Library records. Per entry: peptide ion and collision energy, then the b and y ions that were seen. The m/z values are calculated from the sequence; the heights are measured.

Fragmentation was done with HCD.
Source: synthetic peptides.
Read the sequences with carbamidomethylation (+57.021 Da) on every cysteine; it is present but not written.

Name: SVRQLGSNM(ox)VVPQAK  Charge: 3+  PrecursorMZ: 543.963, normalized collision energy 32
147.113 53 y1
187.108 28 b2
218.150 101 y2
222.134 12 y4++
343.209 44 b3
346.208 28 y3
394.720 18 y7++
421.728 81 b8++
443.261 999 y4
471.267 58 b4
495.245 236 b9++
542.330 442 y5
544.779 15 b10++
584.352 112 b5
641.398 365 y6
722.390 9 y13++
728.405 117 b7
788.433 52 y7
842.448 210 b8
989.483 84 b9
1088.552 18 b10

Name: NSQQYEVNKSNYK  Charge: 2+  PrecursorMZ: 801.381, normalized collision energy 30
147.113 138 y1
202.082 346 b2
458.199 270 b4
511.251 340 y4
700.844 333 y11++
744.360 359 y12++
753.389 591 y6
852.457 393 y7
981.500 336 y8
1144.563 999 y9
1272.622 430 y10

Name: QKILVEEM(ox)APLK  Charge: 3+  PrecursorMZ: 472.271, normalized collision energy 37
147.113 338 y1
179.128 12 y3++
257.161 51 b2
260.197 175 y2
288.165 5 y5++
357.250 999 y3
370.245 195 b3
420.745 4 b7++
428.287 353 y4
483.329 109 b4
575.322 147 y5
582.397 23 b5
704.365 143 y6
833.407 137 y7
840.483 12 b7
932.476 22 y8
1045.560 5 y9

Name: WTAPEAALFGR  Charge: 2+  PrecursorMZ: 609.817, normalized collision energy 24
175.119 11 y1
232.140 66 y2
288.134 365 b2
359.171 122 b3
379.209 107 y3
382.208 2 y7++
430.735 558 y8++
456.224 6 b4
466.253 544 y9++
492.293 107 y4
516.777 7 y10++
563.330 125 y5
585.267 13 b5
634.367 99 y6
656.304 12 b6
727.341 6 b7
763.410 51 y7
840.425 8 b8
860.462 999 y8
931.500 550 y9
987.493 7 b9
1032.547 135 y10

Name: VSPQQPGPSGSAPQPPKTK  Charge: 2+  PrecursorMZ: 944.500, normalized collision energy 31
412.219 102 b4
473.308 46 y4
540.278 311 b5
570.361 661 y5
674.865 217 y14++
738.894 88 y15++
795.472 263 y7
851.450 760 y17++
866.509 41 y8
894.966 48 y18++
1010.563 34 y10
1194.648 151 y12
1251.669 48 y13
1348.722 999 y14

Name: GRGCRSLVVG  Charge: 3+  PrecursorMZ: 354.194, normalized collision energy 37
175.108 127 y2
214.130 51 b2
294.145 508 b5++
337.661 999 b6++
394.203 611 b7++
431.182 43 b4
443.737 114 b8++
674.315 28 b6
787.399 150 b7

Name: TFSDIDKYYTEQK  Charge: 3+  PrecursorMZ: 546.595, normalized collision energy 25
147.113 12 y1
249.123 123 b2
275.171 24 y2
334.666 2 y5++
336.155 7 b3
404.214 4 y3
416.198 4 y6++
451.182 4 b4
480.245 14 y7++
505.262 33 y4
537.759 28 y8++
564.266 3 b5
594.301 52 y9++
651.814 59 y10++
668.325 35 y5
695.330 999 y11++
768.864 128 y12++
807.388 3 b7
831.388 36 y6
959.483 11 y7
970.452 10 b8
1074.510 14 y8

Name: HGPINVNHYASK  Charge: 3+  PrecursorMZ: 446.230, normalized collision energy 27
147.113 288 y1
195.088 623 b2
203.116 38 b4++
234.145 272 y2
260.137 124 b5++
292.140 22 b3
303.156 286 y5++
305.182 231 y3
309.672 25 b6++
360.177 174 y6++
405.224 447 b4
409.711 139 y7++
435.222 669 b8++
466.733 96 y8++
468.245 455 y4
516.754 382 b9++
519.267 999 b5
523.275 55 y9++
552.273 427 b10++
571.801 398 y10++
595.789 265 b11++
600.312 615 y11++
605.304 606 y5
618.336 320 b6
719.347 540 y6
732.379 412 b7
818.416 140 y7
869.438 86 b8
932.458 184 y8
1045.542 47 y9

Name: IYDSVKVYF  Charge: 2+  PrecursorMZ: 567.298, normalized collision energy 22
166.086 613 y1
277.155 429 b2
329.150 78 y2
392.182 82 b3
484.758 99 b8++
510.755 54 y8++
556.313 100 y4
578.282 40 b5
655.381 58 y5
706.377 36 b6
742.413 179 y6
805.445 191 b7
857.440 999 y7
968.509 292 b8
1020.504 315 y8

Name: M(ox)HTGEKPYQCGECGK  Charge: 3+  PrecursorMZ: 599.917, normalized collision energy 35
147.113 159 y1
204.134 220 y2
285.102 897 b2
364.165 340 y3
386.149 186 b3
480.716 47 b8++
493.208 54 y4
549.721 290 y9++
550.229 407 y5
572.213 144 b5
613.768 221 y10++
700.308 106 b6
706.800 394 y12++
710.260 501 y6
717.792 62 b12++
757.324 999 y13++
825.854 100 y14++
838.318 208 y7
1001.382 182 y8
1098.434 649 y9

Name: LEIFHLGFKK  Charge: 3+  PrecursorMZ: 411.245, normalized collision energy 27
147.113 130 y1
243.134 338 b2
275.208 31 y2
296.694 21 y5++
320.676 22 b5++
356.218 45 b3
365.224 235 y6++
422.276 15 y3
438.758 329 y7++
479.298 156 y4
495.300 999 y8++
503.286 6 b4
543.311 4 b9++
559.821 826 y9++
592.382 136 y5
640.345 47 b5
729.441 136 y6
876.509 95 y7
957.519 4 b8

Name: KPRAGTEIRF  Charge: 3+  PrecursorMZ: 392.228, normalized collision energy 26
166.086 4 y1
218.139 1 y3++
255.661 1 b5++
306.185 1 b6++
322.187 4 y2
361.695 2 y6++
370.706 6 b7++
427.248 2 b8++
435.271 34 y3
475.264 12 y8++
523.791 999 y9++
564.314 9 y4
665.362 2 y5
722.383 2 y6
793.420 6 y7